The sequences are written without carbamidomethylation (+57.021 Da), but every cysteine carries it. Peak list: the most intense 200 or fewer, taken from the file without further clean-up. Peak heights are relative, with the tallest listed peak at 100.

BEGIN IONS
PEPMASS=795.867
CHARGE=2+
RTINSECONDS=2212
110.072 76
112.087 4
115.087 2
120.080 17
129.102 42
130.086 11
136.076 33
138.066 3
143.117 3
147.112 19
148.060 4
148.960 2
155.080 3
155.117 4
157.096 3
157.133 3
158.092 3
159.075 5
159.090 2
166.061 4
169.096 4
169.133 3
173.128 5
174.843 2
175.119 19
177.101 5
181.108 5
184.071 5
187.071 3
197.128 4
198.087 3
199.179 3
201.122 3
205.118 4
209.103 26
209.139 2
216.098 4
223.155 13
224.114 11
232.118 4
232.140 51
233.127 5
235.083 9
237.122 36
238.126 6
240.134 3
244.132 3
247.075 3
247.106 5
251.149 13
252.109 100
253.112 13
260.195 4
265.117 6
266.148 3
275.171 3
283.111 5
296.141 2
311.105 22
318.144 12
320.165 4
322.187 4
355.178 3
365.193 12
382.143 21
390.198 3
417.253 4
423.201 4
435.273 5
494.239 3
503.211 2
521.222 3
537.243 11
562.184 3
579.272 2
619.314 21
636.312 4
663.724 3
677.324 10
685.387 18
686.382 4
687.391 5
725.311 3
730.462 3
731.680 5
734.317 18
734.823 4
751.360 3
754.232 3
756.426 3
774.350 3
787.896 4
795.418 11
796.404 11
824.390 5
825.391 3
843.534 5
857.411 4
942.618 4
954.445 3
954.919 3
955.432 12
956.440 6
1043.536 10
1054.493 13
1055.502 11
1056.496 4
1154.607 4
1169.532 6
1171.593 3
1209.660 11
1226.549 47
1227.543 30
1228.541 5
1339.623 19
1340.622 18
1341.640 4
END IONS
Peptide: (carb)-AHIGDVMFTGTADGR
Probability: 0.99
Modified residues: carbamylation on the N-terminus
Elemental formula: C66H103N21O23S
Monoisotopic mass: 1589.7256 Da
Explained intensity: 49%
Backbone bonds with an ion: 9 of 14
Protein match: Adipocyte plasma membrane-associated protein (APMAP, Q9HDC9)
Protein's organism: Homo sapiens
Observed mass: 1589.719 Da
Peak labels: y1 = 175.119; y2 = 232.140; y7 = 677.324; y8 = 824.390; y9 = 955.432; y10 = 1054.493; y11 = 1169.532; y12 = 1226.549; y13 = 1339.623; b2 = 252.109; b3 = 365.193; b5 = 537.243; b6 = 636.312; y1-NH3 = 158.092; a2 = 224.114; int(TG) = 159.075; int(AD) = 187.071; int(HI-CO) = 223.155; int(HI) = 251.149; int(HIGD) = 423.201; imm H = 110.072; imm R-NH3 = 112.087; imm F = 120.080; b2 isotope = 253.112; y8 isotope = 825.391; y9 isotope = 956.440; y10 isotope = 1055.502; y10 2nd isotope = 1056.496; y12 isotope = 1227.543; y12 2nd isotope = 1228.541; y13 isotope = 1340.622

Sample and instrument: Organism(s): Homo sapiens. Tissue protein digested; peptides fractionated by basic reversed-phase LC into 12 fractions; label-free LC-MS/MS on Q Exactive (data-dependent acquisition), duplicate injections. The method of fragmentation was HCD.